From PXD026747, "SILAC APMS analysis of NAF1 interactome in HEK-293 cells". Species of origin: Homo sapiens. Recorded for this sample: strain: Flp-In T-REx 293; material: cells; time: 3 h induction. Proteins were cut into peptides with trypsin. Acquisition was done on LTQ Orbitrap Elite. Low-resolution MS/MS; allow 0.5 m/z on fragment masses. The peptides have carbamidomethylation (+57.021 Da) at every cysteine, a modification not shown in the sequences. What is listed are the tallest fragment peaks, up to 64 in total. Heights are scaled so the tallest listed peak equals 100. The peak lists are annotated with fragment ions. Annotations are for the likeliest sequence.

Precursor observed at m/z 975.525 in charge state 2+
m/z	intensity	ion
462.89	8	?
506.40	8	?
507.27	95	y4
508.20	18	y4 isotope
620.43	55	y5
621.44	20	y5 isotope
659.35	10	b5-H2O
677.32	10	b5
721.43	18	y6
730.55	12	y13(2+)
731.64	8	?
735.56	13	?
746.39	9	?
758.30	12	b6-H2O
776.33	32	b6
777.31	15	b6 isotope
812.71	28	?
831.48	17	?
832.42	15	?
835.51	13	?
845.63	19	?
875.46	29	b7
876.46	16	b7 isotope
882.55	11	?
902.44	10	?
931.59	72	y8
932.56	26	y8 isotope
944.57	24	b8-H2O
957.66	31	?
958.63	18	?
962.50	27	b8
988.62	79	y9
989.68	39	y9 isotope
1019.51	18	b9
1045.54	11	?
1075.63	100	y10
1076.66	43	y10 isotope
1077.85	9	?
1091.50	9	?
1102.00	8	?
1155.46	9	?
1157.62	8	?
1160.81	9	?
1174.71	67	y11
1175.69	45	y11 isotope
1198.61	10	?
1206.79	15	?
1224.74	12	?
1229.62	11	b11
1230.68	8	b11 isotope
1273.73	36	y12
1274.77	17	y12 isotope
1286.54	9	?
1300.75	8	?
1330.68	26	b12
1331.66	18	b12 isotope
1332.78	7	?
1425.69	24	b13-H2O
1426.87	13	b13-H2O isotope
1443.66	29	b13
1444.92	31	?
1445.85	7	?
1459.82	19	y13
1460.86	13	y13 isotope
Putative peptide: FEDVWVVSGPLTLPQTR[Label:13C(6)]
Confidence in the match: very high
Runners-up: none close
Mods: a heavy SILAC label on R17
Molecular formula: C84[13C]6H138N22O26
Calculated monoisotopic mass: 1949.0354 Da
Explained intensity: 75%
Bonds covered: 9 of 16
Protein's organism: Homo sapiens
Observed mass: 1949.035 Da
Stretches of unproven order: F1-V4, P10-L11, P14-R17